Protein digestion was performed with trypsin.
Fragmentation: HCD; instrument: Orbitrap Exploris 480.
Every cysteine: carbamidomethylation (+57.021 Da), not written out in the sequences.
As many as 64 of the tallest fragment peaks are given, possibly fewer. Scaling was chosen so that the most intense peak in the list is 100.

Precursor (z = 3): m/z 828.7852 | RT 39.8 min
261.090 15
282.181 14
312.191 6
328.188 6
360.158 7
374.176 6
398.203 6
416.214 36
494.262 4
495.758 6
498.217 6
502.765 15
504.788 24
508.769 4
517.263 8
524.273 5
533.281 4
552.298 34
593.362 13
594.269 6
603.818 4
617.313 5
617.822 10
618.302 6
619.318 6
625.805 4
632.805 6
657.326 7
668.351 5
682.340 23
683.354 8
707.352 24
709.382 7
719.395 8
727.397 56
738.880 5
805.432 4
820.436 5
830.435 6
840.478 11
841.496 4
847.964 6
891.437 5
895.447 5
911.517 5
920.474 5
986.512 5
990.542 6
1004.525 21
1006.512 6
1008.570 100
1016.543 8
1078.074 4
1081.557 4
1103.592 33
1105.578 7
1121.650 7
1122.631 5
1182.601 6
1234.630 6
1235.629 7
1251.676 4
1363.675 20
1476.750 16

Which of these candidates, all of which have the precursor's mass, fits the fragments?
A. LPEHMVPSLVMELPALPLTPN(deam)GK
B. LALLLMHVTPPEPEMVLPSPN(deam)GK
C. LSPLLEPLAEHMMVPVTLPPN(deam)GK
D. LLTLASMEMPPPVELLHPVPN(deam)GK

LPEHMVPSLVMELPALPLTPN(deam)GK, candidate A. The number of matched b and y ions is 20 for A, 1 for B, 2 for C and 1 for D.

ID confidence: 85%
Fragment annotation: {"416.214": "y4", "517.263": "y5", "727.397": "y7", "840.478": "y8", "911.517": "y9", "1008.570": "y10", "504.788": "y10^2", "1121.650": "y11", "707.352": "b6", "891.437": "b8", "1004.525": "b9", "502.765": "b9^2", "1103.592": "b10", "552.298": "b10^2", "1234.630": "b11", "617.822": "b11^2", "1363.675": "b12", "682.340": "b12^2", "1476.750": "b13", "738.880": "b13^2", "398.203": "y4-H2O", "709.382": "y7-H2O", "986.512": "b9-H2O", "312.191": "a3", "261.090": "int(ME)", "282.181": "int(LPA)", "360.158": "int(VME)", "374.176": "int(MEL)", "524.273": "int(PLTPN(deam))", "593.362": "int(PALPLT)", "594.269": "int(PEHMV)", "657.326": "int(PSLVME)", "1235.629": "b11 M+1"}